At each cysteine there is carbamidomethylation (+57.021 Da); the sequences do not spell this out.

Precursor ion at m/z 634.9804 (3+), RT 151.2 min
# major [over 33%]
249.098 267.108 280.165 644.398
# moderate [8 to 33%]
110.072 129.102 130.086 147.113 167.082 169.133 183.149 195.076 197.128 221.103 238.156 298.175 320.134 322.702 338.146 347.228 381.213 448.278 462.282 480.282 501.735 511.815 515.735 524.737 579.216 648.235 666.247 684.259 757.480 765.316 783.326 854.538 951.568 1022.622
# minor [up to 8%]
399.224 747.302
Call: EHASGDSVVS(+79.97)PLPVTTVK
Certainty: very strong
Modifications: phosphorylation on S10
Chemical formula: C79H132N21O31P
Mass error: +3.0 ppm
From protein: Inositol 1,4,5-triphosphate receptor associated 2 (IRAG2, Q12912)
Organism: Homo sapiens
Observed mass: 1901.919 Da
Residues whose order the peaks leave open: E1-H2, S4-S7, V9-S10, P13-V14, T16-V17
Peak annotations: 110.072 [imm(H)]; 129.102 [y1-H2O]; 130.086 [y1-NH3]; 147.113 [y1]; 169.133 [int(PV-CO)]; 197.128 [int(PV)]; 249.098 [b2-H2O]; 267.108 [b2]; 280.165 [int(PVT-H2O)]; 298.175 [int(PVT)]; 320.134 [b3-H2O]; 322.702 [y6++]; 338.146 [b3]; 347.228 [y3]; 399.224 [int(PVTT)]; 448.278 [y4]; 462.282 [y9-H3PO4++]; 511.815 [y10-H3PO4++]; 524.737 [b11-H3PO4++]; 579.216 [b6-H2O]; 644.398 [y6]; 666.247 [b7-H2O]; 684.259 [b7]; 757.480 [y7]; 765.316 [b8-H2O]; 783.326 [b8]; 854.538 [y8]; 1022.622 [y10-H3PO4]

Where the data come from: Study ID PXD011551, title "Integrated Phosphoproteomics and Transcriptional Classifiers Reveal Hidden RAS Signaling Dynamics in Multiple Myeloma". Material from Homo sapiens was analysed. Sample details: health: multiple myeloma; strain: AMO-1; extract: phosphopeptide enrichment (Fe3+-IMAC). The protease here was trypsin. Note that the data were acquired on Q Exactive Plus with HCD fragmentation.